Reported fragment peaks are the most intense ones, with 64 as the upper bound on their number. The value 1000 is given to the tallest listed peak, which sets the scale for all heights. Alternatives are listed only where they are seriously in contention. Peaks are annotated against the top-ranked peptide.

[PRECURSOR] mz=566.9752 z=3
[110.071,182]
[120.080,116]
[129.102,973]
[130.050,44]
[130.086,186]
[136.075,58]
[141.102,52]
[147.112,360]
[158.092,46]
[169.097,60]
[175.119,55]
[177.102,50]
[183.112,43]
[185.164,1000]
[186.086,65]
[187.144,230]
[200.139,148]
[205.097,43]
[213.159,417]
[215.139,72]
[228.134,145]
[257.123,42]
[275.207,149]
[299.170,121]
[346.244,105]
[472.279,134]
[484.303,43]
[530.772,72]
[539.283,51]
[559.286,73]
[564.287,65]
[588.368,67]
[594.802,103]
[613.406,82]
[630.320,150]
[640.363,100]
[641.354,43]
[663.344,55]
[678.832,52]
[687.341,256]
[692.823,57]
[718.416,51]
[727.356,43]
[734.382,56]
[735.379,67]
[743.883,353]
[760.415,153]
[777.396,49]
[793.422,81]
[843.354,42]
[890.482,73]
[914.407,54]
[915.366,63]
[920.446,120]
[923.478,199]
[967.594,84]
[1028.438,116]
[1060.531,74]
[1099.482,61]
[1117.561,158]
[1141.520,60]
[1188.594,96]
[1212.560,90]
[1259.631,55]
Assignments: 147.112 -> y1, 275.207 -> y2, 346.244 -> y3, 588.368 -> y5, 760.415 -> y7, 923.478 -> y8, 1060.531 -> y9, 530.772 -> y9^2+, 1117.561 -> y10, 559.286 -> y10^2+, 1188.594 -> y11, 594.802 -> y11^2+, 1259.631 -> y12, 630.320 -> y12^2+, 687.341 -> y13^2+, 743.883 -> y14^2+, 793.422 -> y15^2+, 213.159 -> b2, 129.102 -> y1-H2O, 130.086 -> y1-NH3, 678.832 -> y13-NH3^2+, 185.164 -> a2, 158.092 -> internal-NA-CO, 186.086 -> internal-NA, 200.139 -> internal-AK, 228.134 -> internal-IN, 257.123 -> internal-NAA, 299.170 -> internal-INA, 110.071 -> Imm-H, 136.075 -> Imm-Y
Hits:
1. IVINAAGHYGDEIAKK | 0.99
Modifications: none
Elemental formula: C76H123N21O23
Monoisotopic mass: 1697.9101 Da
Precursor mass error: -3.7 ppm
Bonds covered: 13 of 15
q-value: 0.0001
Neutral mass: 1697.904 Da
Order not fixed by the main ion series: G10-D11, E12-I13

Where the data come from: Proteolysis was carried out with trypsin. Fragment spectra were generated by HCD and measured on Orbitrap Exploris 480.